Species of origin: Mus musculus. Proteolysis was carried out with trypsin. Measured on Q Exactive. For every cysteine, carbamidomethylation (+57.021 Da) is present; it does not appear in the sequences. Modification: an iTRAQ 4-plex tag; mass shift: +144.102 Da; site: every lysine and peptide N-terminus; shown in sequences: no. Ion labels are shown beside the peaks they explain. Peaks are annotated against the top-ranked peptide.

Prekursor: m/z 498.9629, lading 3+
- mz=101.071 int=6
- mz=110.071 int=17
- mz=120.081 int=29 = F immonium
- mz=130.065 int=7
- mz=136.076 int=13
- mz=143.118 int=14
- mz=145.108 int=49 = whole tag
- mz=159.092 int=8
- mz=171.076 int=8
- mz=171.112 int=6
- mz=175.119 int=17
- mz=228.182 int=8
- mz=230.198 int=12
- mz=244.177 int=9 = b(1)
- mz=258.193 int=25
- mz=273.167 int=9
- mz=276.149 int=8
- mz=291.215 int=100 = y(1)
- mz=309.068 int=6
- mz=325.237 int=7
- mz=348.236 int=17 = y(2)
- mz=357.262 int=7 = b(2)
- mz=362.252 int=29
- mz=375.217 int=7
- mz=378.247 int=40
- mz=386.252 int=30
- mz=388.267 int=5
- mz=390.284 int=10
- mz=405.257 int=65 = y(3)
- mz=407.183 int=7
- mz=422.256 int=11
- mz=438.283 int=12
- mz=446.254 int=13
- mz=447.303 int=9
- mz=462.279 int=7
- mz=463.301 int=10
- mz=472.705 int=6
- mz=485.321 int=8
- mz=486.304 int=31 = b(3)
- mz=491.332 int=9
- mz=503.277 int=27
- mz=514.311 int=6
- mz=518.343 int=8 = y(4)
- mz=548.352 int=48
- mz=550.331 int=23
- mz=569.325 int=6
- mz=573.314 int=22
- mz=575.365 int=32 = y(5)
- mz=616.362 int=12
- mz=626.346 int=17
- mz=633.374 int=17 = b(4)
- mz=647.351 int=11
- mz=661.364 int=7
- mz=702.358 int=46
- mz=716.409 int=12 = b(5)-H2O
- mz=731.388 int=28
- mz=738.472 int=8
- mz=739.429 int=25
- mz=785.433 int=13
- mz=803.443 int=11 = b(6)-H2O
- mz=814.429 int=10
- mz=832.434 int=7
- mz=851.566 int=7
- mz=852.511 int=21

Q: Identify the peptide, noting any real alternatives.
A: VIEFTSVGIGGK [99%]

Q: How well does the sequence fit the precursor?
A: Expected m/z 498.9638; deviation -1.9 ppm.

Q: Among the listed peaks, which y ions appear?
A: y1, y2, y3, y4 and y5.

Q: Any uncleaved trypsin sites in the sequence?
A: Zero.

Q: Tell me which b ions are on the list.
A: b1, b2, b3 and b4.